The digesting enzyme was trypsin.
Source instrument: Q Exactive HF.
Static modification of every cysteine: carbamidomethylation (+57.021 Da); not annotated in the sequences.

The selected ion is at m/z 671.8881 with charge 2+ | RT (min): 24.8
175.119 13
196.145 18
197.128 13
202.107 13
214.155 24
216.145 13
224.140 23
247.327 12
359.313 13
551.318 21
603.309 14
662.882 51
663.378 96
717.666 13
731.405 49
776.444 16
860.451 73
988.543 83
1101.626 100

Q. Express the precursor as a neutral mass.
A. 1341.762 Da, found by subtracting 1.00728 from the m/z and multiplying the difference by 2.

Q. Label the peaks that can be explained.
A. [(175.119, "y1 +R"), (603.309, "y5"), (731.405, "y6 +K"), (860.451, "y7 +E"), (988.543, "y8 +K"), (1101.626, "y9 +I"), (551.318, "y9^2"), (224.140, "b2-18"), (214.155, "a2"), (662.882, "parent-18^2"), (663.378, "parent-17^2")]

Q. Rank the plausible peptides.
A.
1. QIIKEKEEAVR, 99%

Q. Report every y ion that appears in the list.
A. y1, y5, y6, y7, y8 and y9.

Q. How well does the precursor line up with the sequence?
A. Using the theoretical m/z of 671.8881, one obtains an error of 0.0 ppm.

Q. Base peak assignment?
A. The peak at m/z 1101.626 comes from y9, that is, the last 9 residues (IKEKEEAVR), charge 1+.

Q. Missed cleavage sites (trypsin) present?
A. After K4 and K6; 2 in total.